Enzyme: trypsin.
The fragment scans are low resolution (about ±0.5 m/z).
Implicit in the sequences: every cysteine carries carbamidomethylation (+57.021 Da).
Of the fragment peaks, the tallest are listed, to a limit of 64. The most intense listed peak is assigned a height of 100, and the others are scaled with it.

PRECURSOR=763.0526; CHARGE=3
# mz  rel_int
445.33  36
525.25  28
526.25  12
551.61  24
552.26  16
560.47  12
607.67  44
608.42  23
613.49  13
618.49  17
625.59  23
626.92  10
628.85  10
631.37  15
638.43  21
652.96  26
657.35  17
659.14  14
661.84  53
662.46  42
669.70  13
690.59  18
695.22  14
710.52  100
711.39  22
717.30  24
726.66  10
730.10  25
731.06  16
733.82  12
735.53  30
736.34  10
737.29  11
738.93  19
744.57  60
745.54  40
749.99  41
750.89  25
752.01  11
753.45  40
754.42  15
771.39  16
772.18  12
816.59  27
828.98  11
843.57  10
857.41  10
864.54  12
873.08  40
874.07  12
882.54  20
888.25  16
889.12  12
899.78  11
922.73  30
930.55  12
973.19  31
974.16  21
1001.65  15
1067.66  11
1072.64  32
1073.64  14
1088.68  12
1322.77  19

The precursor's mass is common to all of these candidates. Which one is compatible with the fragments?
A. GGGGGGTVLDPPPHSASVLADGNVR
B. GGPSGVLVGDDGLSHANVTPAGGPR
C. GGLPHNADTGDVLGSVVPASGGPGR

Candidate A.

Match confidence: near certain, 99%
Labelled peaks: 445.33 y_4 | 525.25 b_8-H2O | 526.25 b_8-H2O 13C | 560.47 y_5 | 613.49 y_12²⁺ | 631.37 y_6 | 661.84 y_13²⁺ | 710.52 y_14²⁺ | 744.57 y_7 | 771.39 b_10 | 816.59 y_16²⁺ | 828.98 b_19²⁺ | 843.57 y_8 | 873.08 y_17²⁺ | 922.73 y_18²⁺ | 930.55 y_9 | 973.19 y_19²⁺ | 1001.65 y_10 or y_20²⁺ | 1088.68 y_11 | 1322.77 y_13